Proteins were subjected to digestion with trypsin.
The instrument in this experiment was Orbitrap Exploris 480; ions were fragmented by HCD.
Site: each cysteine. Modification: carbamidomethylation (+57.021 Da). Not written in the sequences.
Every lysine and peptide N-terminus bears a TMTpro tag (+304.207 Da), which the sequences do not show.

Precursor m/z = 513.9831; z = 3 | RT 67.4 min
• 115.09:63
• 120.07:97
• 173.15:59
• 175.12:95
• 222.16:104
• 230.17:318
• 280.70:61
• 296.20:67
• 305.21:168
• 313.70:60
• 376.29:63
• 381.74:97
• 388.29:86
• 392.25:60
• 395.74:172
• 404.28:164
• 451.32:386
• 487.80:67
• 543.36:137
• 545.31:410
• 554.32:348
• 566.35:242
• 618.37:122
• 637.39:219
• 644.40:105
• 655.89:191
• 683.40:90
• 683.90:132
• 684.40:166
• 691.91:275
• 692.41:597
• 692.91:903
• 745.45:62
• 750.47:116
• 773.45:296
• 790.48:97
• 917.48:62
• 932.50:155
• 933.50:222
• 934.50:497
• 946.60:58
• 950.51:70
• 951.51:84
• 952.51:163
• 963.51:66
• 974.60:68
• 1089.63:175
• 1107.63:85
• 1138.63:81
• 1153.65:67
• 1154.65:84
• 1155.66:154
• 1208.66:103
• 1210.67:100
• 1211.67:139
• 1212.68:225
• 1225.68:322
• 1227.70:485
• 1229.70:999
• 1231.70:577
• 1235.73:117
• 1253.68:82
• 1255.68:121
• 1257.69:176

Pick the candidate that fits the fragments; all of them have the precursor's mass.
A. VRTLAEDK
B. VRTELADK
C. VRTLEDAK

(B)

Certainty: very strong
Matched peaks:
mz,ion
280.70,b2++
305.21,tag ion
376.29,a1
395.74,b4++
404.28,b1
451.32,y1
487.80,b6++
543.36,b2-NH3
545.31,b7++
566.35,y2
637.39,y3
644.40,b3-NH3
750.47,y4
773.45,b4-NH3
790.48,b4
946.60,a6
974.60,b6
1089.63,b7